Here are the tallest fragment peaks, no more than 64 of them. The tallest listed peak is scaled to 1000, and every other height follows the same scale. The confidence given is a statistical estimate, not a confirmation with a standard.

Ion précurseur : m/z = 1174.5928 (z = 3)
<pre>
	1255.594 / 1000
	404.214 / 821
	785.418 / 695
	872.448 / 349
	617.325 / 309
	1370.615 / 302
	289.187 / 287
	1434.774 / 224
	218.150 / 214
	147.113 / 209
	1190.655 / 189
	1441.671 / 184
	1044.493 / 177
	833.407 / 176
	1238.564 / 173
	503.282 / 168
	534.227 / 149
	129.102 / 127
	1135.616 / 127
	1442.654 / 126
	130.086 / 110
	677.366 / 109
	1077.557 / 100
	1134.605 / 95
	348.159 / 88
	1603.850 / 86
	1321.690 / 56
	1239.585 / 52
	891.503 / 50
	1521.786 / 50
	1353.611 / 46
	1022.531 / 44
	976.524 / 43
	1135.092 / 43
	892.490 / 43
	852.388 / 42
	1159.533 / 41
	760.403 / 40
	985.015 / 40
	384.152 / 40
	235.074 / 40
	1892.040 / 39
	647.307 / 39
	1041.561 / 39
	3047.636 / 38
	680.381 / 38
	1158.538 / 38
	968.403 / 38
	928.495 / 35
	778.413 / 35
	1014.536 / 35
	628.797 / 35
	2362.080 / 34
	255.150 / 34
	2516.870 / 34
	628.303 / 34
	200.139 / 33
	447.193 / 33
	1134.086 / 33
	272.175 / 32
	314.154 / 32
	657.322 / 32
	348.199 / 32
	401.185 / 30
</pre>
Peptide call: WLPIHTVETIMISVISM[Oxidation]LADPNGDSPANVDAAK
Estimated confidence: 0.99
PTMs: oxidation on M17 | Formula: C155H249N39O50S2 | Monoisotopic mass: 3520.7582 Da | Mass error: -0.5 ppm | Bond coverage: 16 of 32 | Taxon: Homo sapiens | Neutral mass: 3520.757 Da
Assignments: 129.102 -> y1-H2O | 130.086 -> y1-NH3 | 147.113 -> y1 | 200.139 -> y2-H2O | 218.150 -> y2 | 235.074 -> SM[Oxidation] internal | 272.175 -> a2 | 289.187 -> y3 | 348.159 -> ISM[Oxidation] internal | 384.152 -> DPNG internal | 404.214 -> y4 | 447.193 -> M[Oxidation]LAD internal | 503.282 -> y5 | 617.325 -> y6 | 628.303 -> y13 2+ | 677.366 -> PIHTVE internal | 785.418 -> y8 | 872.448 -> y9 | 976.524 -> b8 | 1044.493 -> y11 | 1134.086 -> b20 2+ | 1158.538 -> y12 | 1159.533 -> y12 iso1 | 1190.655 -> b10 | 1238.564 -> y13-NH3 | 1255.594 -> y13 | 1321.690 -> b11 | 1370.615 -> y14 | 1434.774 -> b12

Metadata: The sample under study is from Homo sapiens. The sample was digested using trypsin. MS2 fragmentation method: HCD.